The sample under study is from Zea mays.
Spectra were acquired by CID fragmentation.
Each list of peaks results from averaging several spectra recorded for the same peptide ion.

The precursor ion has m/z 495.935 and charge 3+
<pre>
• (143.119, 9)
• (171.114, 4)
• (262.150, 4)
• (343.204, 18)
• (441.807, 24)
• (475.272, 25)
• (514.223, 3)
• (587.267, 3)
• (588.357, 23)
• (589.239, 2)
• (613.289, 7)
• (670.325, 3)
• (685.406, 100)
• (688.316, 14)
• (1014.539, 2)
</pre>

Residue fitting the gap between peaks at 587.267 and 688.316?
A residue mass of 101.048, that of threonine (T), matches the observed gap of 101.049.

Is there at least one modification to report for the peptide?
The answer is no.

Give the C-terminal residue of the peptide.
Arginine, i.e. R.

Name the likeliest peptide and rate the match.
1. GIVDSDTLPLNVSR (almost certain, 99%)

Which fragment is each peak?
143.119  a2
171.114  b2
262.150  y2
343.204  y6^2
475.272  y4
587.267  b6
588.357  y5
670.325  b7-18
685.406  y6
688.316  b7
1014.539  y9